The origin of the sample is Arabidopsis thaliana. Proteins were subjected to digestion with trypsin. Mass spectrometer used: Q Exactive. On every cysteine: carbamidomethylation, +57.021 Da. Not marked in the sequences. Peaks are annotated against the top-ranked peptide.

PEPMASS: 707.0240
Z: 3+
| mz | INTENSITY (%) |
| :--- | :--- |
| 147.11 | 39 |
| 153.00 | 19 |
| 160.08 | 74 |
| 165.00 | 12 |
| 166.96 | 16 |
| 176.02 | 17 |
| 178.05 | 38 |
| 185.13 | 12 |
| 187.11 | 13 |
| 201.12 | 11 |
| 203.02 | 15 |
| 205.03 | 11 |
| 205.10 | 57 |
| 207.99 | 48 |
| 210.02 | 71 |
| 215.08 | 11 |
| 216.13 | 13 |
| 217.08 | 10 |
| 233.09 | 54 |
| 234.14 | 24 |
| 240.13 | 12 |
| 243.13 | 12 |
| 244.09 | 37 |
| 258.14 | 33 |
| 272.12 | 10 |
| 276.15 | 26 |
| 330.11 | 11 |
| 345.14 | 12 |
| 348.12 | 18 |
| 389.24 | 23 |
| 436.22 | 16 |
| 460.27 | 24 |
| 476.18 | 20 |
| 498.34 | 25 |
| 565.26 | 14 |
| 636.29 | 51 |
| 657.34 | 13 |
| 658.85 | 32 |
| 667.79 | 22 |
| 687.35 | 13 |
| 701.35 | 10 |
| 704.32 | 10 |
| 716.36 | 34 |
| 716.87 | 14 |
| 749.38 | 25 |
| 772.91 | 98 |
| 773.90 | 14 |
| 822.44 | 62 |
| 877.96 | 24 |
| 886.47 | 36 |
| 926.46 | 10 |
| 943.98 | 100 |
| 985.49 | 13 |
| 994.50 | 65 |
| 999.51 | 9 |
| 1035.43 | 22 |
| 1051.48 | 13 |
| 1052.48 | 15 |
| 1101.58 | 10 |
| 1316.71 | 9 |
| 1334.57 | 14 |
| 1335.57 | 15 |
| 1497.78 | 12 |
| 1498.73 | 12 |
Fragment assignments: 147.11 = y1, 276.15 = y2, 389.24 = y3, 460.27 = y4, 1316.71 = y11, 658.85 = y11++, 716.36 = y12++, 772.91 = y13++, 822.44 = y14++, 886.47 = y15++, 943.98 = y16++, 994.50 = y17++, 233.09 = b2, 348.12 = b3, 476.18 = b4, 258.14 = y2-H2O, 877.96 = y15-NH3++, 985.49 = y17-H2O++, 215.08 = b2-H2O, 330.11 = b3-H2O, 636.29 = b11-NH3++, 205.10 = a2, 701.35 = p-NH3+++, 185.13 = internal AL, 201.12 = internal SI, 217.08 = internal TD, 243.13 = internal EL, 244.09 = internal DQ, 345.14 = internal TDQ
Rank 1: MTDQVLDSIREELEALEK
Confidence in the match: 99%
Other contenders: none in contention
Chemical formula: C89H151N23O34S
Monoisotopic mass: 2118.0515 Da
Error: -0.6 ppm
Explained intensity: 58%
Precursor neutral mass: 2118.050 Da
Residues whose order the peaks leave open: S8-E14